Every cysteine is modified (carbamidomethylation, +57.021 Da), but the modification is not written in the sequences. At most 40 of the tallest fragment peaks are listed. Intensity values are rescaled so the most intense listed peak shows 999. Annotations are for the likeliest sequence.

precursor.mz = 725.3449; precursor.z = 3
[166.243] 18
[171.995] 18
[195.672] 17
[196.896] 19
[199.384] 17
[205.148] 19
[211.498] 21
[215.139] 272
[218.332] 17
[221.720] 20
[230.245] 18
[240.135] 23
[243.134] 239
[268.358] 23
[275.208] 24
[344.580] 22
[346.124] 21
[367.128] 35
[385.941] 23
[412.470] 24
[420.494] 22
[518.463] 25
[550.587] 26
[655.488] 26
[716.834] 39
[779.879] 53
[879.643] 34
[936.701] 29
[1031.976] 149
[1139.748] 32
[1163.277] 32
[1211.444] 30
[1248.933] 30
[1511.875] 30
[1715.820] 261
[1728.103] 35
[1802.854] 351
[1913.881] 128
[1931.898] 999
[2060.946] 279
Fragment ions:
y2 +KK 275.208
y16 1715.820
y17 +S 1802.854
y18 +E 1931.898
y19 +E 2060.946
b2 +IE 243.134
y18-H2O 1913.881
a2 215.139
int. EES 346.124
Peptide matches:
1) IEESGTEEARPEGQAADEKK: 90%
Calculated monoisotopic mass: 2173.0135 Da
Bond coverage: 5 of 19
Taxon: Mus musculus

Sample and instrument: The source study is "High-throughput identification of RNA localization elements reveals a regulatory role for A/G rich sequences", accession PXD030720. The sample under study is from Mus musculus. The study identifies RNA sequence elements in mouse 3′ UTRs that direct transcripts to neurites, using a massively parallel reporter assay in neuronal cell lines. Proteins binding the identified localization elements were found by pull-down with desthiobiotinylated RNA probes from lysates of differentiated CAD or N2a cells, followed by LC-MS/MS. Conditions of this sample: material: RNA pull-down eluate from differentiated neuronal cell lysate; extract: desthiobiotinylated RNA affinity purification. Peptides were generated by digestion with trypsin. Measured on Q Exactive HF. Multiply charged fragments may be listed at their singly charged m/z, since the data were charge-deconvoluted.